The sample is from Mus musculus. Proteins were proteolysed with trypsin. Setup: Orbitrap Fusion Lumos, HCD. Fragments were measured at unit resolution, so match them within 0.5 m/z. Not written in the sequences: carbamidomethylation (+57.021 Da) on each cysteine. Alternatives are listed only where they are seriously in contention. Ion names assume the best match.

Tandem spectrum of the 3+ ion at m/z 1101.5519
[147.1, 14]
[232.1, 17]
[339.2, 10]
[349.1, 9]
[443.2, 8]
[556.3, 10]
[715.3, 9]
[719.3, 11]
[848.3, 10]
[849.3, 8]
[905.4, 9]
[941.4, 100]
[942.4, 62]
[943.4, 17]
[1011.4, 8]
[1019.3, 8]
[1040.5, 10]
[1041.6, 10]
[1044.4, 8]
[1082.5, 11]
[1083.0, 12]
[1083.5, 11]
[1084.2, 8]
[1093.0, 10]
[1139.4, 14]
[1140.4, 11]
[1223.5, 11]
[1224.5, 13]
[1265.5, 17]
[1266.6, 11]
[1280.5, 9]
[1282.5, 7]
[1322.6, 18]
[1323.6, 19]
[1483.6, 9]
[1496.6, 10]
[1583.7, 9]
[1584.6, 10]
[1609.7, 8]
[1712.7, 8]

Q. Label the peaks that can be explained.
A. 232.1: y2, 715.3: y6, 941.4: y8, 1040.5: y9, 1265.5: y11, 1322.6: y12, 1583.7: y14, 1712.7: y15, 1083.0: y19²⁺, 443.2: b4, 556.3: b5, 719.3: b6, 848.3: b7, 1011.4: b8, 1139.4: b9, 1019.3: b17²⁺, 942.4: y8 M+1, 1140.4: b9 M+1, 1266.6: y11 M+1, 1323.6: y12 M+1, 1584.6: y14 M+1

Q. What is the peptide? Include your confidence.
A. LEEALYEYQPLQIETCGPQVPEQELLGR (confident)